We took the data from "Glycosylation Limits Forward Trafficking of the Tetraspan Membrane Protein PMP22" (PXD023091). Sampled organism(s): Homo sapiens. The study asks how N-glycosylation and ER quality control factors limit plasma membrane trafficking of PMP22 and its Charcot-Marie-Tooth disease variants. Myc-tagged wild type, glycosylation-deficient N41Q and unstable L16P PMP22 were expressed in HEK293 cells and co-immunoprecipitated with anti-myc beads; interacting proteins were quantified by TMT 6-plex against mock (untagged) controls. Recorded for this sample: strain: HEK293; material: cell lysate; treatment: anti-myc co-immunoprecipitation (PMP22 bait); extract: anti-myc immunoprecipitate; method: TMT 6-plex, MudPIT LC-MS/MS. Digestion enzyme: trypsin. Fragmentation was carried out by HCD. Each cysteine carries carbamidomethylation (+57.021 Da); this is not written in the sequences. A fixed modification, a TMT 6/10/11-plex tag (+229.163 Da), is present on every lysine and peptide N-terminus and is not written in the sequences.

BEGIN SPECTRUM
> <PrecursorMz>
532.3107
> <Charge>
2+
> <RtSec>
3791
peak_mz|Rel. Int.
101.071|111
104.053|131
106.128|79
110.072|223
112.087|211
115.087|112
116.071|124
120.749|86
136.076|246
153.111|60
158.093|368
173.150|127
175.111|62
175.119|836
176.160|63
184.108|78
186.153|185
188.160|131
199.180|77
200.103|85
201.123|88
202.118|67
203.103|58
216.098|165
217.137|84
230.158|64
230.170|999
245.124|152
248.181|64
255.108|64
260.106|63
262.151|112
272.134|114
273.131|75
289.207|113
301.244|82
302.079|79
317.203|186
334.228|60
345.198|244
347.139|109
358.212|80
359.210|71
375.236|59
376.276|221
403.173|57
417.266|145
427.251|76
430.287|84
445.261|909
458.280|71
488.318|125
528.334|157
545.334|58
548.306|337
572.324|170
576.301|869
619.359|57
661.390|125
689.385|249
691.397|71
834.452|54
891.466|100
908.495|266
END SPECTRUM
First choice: SQMLLSR
Estimated probability: 99%
Formula: C42[13C]4H83N12[15N]O13S | Precursor mass error: +0.9 ppm | Matched intensity: 59% | Backbone bonds with an ion: 6 of 6 | Observed mass: 1062.607 Da | Order not fixed by the main ion series: none
Assignments: 101.071 -> immonium Q, 104.053 -> immonium M, 112.087 -> immonium R-NH3, 158.093 -> y1-NH3+, 175.119 -> y1+, 201.123 -> internal-LS, 230.170 -> cleaved tag, 245.124 -> y2-NH3+, 260.106 -> internal-QM, 262.151 -> y2+, 289.207 -> a1+, 317.203 -> b1+, 358.212 -> y3-NH3+, 375.236 -> y3+, 417.266 -> a2+, 427.251 -> b2-H2O+, 445.261 -> b2+, 488.318 -> y4+, 548.306 -> a3+, 576.301 -> b3+, 619.359 -> y5+, 661.390 -> a4+, 689.385 -> b4+